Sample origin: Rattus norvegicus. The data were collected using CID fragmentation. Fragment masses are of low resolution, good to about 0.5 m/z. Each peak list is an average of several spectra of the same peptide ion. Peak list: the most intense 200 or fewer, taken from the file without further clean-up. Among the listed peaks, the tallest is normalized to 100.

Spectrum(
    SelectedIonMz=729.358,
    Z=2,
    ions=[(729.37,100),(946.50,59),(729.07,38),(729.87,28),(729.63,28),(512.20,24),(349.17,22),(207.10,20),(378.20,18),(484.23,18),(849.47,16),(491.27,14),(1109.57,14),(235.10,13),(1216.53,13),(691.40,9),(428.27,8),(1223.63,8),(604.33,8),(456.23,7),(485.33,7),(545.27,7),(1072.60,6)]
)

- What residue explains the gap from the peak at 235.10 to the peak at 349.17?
  The distance between the peaks is 114.07, which fits the residue mass of asparagine (N), 114.04.

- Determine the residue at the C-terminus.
  Lysine [K].

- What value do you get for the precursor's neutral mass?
  From (m/z − 1.00728) × 2 we get 1456.701 Da.

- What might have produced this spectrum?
  SFNYPSASLIC(+57.02)AK [99%]

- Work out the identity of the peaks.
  [(378.20, "y3 +C(+57.02)AK"), (491.27, "y4 +I"), (604.33, "y5 +L"), (691.40, "y6 +S"), (849.47, "y8 +SA"), (946.50, "y9 +P"), (1109.57, "y10 +Y"), (1223.63, "y11 +N"), (235.10, "b2 +SF"), (349.17, "b3 +N"), (512.20, "b4 +Y"), (207.10, "a2"), (484.23, "a4")]

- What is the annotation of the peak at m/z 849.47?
  The peak at m/z 849.47 belongs to y8, i.e. the last 8 residues (SASLICAK), charge 1+.